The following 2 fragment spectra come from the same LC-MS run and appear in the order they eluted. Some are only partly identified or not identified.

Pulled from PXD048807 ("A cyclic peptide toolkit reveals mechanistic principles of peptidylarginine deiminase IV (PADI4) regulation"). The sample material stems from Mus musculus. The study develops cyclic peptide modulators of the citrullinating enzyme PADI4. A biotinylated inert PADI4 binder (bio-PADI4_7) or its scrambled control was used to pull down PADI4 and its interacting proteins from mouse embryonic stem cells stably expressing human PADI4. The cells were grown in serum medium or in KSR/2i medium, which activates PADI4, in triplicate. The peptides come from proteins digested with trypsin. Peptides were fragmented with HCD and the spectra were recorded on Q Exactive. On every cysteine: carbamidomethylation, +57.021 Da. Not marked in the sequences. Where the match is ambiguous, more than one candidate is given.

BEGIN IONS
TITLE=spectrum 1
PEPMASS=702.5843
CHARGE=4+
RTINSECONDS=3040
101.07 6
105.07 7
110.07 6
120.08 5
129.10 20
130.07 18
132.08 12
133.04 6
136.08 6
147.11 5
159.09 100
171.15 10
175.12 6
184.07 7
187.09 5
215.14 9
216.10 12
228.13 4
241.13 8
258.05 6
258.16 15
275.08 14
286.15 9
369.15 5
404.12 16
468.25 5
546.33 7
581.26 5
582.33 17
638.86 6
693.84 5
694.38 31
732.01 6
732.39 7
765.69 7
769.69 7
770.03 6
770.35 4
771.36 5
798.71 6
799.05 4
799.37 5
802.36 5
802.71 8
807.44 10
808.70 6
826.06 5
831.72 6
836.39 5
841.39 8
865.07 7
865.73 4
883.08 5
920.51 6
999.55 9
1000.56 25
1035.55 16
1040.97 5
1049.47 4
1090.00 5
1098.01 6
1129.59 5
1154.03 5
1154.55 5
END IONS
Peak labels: no ion series assigned
Candidate: unidentified
Neutral mass: 2806.308 Da

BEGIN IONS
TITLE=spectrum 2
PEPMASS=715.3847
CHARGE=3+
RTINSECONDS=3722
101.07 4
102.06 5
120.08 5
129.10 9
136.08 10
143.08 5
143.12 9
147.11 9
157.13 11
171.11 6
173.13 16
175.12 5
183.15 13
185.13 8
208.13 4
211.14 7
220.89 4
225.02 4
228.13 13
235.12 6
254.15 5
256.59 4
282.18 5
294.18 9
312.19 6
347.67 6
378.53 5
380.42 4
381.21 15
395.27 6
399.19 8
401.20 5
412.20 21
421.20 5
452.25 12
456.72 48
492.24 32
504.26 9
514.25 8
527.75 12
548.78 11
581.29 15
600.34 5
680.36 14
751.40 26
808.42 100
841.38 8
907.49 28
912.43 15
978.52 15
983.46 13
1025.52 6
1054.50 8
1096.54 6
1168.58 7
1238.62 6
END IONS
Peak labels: no ion series assigned
Candidate: not identified
Neutral mass: 2143.132 Da